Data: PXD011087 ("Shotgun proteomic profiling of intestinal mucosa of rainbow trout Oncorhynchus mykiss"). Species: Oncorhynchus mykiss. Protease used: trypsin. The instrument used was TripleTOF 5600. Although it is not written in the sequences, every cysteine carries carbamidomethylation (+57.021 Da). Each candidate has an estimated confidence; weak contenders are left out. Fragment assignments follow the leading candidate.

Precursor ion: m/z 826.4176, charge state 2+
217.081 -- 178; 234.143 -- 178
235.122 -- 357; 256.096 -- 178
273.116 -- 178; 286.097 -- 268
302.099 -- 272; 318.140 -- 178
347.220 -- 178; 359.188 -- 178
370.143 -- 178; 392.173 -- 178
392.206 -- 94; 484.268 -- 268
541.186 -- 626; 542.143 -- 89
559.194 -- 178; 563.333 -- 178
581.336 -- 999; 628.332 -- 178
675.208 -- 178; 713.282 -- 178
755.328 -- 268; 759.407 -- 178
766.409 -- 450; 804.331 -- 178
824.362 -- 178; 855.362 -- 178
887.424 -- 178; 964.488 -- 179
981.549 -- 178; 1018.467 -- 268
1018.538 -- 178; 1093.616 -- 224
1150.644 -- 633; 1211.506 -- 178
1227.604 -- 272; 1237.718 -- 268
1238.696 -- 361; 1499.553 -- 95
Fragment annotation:
mz,ion
234.143,y2 +SK
347.220,y3 +L
581.336,y5 +PH
766.409,y7 +GQ
1093.616,y10 +ITL
1150.644,y11 +G
286.097,b3 +[Acetyl]-AGD
559.194,b6 +ESG
541.186,b6-H2O
359.188,int. SGIT
Best hit: [Acetyl]-AGDESGITLGQPHLSK
Probability: 90%
Modifications: acetylation on the N-terminus | Formula: C70H114N20O26 | Precursor mass error: -0.4 ppm | Bond coverage: 7 of 15 | Precursor neutral mass: 1650.821 Da | Order taken from the database: A1-D3, E4-S5, I7-L9, G10-Q11, P12-H13, S15-K16